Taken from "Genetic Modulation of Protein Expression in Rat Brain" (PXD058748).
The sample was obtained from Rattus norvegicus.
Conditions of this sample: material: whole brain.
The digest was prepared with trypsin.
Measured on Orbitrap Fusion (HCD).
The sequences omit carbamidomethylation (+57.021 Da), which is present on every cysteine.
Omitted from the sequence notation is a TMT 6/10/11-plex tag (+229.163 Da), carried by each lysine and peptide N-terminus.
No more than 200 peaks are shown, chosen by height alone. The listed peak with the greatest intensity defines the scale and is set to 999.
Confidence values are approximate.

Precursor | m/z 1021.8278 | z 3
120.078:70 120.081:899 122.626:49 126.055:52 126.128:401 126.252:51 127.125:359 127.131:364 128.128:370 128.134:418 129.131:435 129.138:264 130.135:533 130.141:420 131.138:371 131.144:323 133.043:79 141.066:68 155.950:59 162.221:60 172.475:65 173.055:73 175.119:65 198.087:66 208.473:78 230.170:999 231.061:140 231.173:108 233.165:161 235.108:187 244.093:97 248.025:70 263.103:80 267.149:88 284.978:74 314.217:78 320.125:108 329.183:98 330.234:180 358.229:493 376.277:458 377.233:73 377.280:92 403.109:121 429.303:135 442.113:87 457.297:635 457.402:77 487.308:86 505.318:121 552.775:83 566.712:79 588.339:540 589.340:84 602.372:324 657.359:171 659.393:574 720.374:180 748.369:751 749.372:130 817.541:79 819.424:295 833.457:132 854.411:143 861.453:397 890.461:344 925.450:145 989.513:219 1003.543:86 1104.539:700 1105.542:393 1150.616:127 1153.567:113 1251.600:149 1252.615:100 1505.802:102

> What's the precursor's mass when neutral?
The neutral mass is 3062.462 Da, from (m/z − 1.00728) × 3.

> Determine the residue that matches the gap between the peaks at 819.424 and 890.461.
Subtraction gives 71.037, which matches the residue mass of alanine (A) (71.037).

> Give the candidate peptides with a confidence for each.
QVMCLQDFFGDDDIFIACGPEK
Confidence in the match: 0.99
Not ruled out: none in contention

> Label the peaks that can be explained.
imm. F (120.08) | reporter ion (126.13) | reporter ion (127.13) | reporter ion (127.13) | reporter ion (128.13) | reporter ion (128.13) | reporter ion (129.13) | reporter ion (129.14) | reporter ion (130.14) | reporter ion (130.14) | reporter ion (131.14) | reporter ion (131.14) | imm. C(cam) (133.04) | int. GD (173.06) | cleaved tag (230.17) | int. DD (231.06) | cleaved tag M+1 (231.17) | int. DF-CO (235.11) | int. QD (244.09) | int. DF (263.10) | int. FGD (320.13) | a1 (330.23) | b1 (358.23) | y1 (376.28) | y1 M+1 (377.28) | int. GDDD (403.11) | a2 (429.30) | b2 (457.30) | y2-H2O (487.31) | y2 (505.32) | b3 (588.34) | b3 M+1 (589.34) | y3 (602.37) | y4 (659.39) | a4 (720.37) | b4 (748.37) | b4 M+1 (749.37) | y5 (819.42) | a5 (833.46) | b5 (861.45) | y6 (890.46) | b6 (989.51) | y7 (1003.54) | b7 (1104.54) | b7 M+1 (1105.54) | y8 (1150.62) | b8 (1251.60)

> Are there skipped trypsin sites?
Zero missed sites.

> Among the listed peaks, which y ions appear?
y1, y2, y3, y4, y5, y6, y7 and y8.